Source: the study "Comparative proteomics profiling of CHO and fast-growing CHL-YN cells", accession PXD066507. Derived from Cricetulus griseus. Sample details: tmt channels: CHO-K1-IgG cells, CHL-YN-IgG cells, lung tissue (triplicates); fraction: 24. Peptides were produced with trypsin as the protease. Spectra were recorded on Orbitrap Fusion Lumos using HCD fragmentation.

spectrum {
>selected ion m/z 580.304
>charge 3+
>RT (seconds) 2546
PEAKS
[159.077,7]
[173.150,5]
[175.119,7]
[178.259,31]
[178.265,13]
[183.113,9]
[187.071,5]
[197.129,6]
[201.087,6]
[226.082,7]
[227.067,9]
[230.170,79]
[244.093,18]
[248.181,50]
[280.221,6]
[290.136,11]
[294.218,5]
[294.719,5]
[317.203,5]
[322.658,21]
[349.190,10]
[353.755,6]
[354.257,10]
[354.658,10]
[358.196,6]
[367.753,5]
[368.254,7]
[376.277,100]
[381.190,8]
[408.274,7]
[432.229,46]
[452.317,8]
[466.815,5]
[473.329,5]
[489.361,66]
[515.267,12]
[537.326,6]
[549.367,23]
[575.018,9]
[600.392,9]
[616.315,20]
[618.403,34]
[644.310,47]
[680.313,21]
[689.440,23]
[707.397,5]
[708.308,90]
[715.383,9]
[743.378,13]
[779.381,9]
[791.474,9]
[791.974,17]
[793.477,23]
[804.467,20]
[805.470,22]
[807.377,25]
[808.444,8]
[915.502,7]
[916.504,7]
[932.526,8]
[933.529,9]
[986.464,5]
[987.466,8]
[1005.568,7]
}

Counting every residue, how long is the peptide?
Residue count: 11.

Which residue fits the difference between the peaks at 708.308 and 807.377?
For a gap of 99.069, the match is valine (V), with residue mass 99.068.

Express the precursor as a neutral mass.
M = (m/z − 1.00728) × 3 = 1737.890 Da.

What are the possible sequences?
1) [TMT6plex]-SDM[Oxidation]EVQDAELK[TMT6plex] | firm

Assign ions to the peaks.
376.277 = y1 | 489.361 = y2 | 618.403 = y3 | 689.440 = y4 | 804.467 = y5 | 932.526 = y6 | 317.203 = b1 | 432.229 = b2 | 708.308 = b4 | 807.377 = b5 | 600.392 = y3-H2O | 915.502 = y6-NH3 | 515.267 = b3-CH4SO | 644.310 = b4-CH4SO | 743.378 = b5-CH4SO | 986.464 = b7-CH4SO | 680.313 = a4 | 779.381 = a5 | 230.170 = tag ion | 916.504 = y6-NH3 iso1 | 933.529 = y6 iso1

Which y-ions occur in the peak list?
y1, y2, y3, y4, y5 and y6.